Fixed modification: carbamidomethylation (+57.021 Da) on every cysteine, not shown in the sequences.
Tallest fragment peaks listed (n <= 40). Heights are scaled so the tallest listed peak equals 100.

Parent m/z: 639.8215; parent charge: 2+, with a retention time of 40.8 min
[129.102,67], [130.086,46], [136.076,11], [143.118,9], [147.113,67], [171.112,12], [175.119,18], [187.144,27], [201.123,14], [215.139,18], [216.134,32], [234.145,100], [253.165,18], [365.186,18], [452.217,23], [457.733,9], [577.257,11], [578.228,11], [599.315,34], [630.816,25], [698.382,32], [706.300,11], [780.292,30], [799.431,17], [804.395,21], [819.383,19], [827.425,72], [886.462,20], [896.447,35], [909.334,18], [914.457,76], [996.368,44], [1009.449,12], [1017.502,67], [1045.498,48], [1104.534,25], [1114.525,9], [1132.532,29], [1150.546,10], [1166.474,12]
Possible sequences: {"LRAEEVESMSK": 0.99}
Elemental formula: C52H91N15O20S
Bonds covered: 7 of 10
Source protein: Fas-binding factor 1 (FBF1, Q8TES7)
Protein positions: 972-982
Organism: Homo sapiens
Measured neutral mass: 1277.628 Da
Stretches of unproven order: L1-R2, A3-E5
Identified fragments: {"129.102": "y1-H2O", "130.086": "y1-NH3", "147.113": "y1", "216.134": "y2-H2O", "234.145": "y2", "253.165": "b2-NH3", "365.186": "y3", "452.217": "y4", "457.733": "b8^2", "599.315": "b5", "630.816": "parent-H2O^2", "698.382": "b6", "799.431": "a7", "827.425": "b7", "886.462": "a8", "896.447": "b8-H2O", "914.457": "b8", "1009.449": "y9", "1017.502": "a9", "1045.498": "b9", "1104.534": "a10", "1114.525": "b10-H2O", "1132.532": "b10"}

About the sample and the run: Organisms in this study: Homo sapiens and Mus musculus. The digest was prepared with trypsin. Acquisition instrument: Orbitrap Exploris 480.